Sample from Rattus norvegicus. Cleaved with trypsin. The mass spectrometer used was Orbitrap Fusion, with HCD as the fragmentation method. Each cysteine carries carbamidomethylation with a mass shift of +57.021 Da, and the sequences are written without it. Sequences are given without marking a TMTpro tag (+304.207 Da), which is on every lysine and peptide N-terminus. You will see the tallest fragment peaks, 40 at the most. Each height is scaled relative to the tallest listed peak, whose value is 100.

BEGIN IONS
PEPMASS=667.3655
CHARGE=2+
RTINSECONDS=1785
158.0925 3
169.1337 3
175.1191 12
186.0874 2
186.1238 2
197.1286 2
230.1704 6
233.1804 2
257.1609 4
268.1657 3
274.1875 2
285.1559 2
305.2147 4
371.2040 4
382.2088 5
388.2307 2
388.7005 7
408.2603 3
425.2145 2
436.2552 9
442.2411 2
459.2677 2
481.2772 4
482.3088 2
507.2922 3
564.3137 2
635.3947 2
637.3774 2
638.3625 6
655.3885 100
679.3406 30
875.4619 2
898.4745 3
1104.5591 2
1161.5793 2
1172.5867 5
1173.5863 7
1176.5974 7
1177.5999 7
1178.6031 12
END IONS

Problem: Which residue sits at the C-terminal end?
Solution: It is arginine (R).

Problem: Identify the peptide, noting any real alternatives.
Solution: {"MAGDPVANVR": "99%"}

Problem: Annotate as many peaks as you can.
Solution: 158.0925 (y1-NH3) | 169.1337 (PV-CO internal) | 175.1191 (y1) | 186.0874 (AN internal) | 197.1286 (PV internal) | 257.1609 (y2-NH3) | 268.1657 (PVA internal) | 274.1875 (y2) | 285.1559 (VAN internal) | 305.2147 (intact tag) | 371.2040 (y3-NH3) | 382.2088 (PVAN internal) | 388.2307 (y3) | 408.2603 (a1) | 436.2552 (b1) | 442.2411 (y4-NH3) | 459.2677 (y4) | 481.2772 (PVANV internal) | 507.2922 (b2) | 564.3137 (b3) | 638.3625 (y6-NH3) | 655.3885 (y6) | 679.3406 (b4) | 875.4619 (b6) | 898.4745 (y9)